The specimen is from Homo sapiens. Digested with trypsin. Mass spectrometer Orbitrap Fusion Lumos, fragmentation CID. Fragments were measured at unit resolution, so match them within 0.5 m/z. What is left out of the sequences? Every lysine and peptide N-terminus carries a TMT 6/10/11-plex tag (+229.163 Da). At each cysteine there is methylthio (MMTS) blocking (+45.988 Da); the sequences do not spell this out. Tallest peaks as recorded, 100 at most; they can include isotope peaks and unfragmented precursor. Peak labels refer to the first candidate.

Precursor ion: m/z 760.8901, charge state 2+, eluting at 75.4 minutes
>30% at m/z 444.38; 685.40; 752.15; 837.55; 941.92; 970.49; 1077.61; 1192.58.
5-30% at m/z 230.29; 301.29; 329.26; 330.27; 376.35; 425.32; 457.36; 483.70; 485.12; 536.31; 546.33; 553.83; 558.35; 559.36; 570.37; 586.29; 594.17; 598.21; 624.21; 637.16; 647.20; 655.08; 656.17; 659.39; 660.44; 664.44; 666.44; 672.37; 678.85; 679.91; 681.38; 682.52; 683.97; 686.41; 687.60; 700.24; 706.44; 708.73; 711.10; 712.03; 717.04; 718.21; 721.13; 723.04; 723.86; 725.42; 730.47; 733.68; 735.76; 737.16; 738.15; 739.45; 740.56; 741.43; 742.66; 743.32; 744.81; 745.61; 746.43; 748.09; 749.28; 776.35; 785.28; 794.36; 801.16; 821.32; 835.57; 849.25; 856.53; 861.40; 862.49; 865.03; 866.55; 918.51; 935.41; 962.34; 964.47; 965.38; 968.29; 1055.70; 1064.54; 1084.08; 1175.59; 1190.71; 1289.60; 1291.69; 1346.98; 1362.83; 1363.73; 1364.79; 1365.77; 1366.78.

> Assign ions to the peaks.
y4 444.38; y5 559.36; y8 935.41; y9 1064.54; y10 1192.58; b1 329.26; b2 457.36; b3 586.29; b4 700.24; b5 849.25; b6 962.34; b7 1077.61; b8 1190.71; b9 1289.60; y8-NH3 918.51; y10-NH3 1175.59; a1 301.29; a3 558.35; prec-H2O^2+ 752.15

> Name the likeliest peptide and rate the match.
VQENCIDLVGR, probability 99%

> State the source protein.
Splicing factor 3B subunit 1 (SF3B1, O75533), residues 1031 to 1041.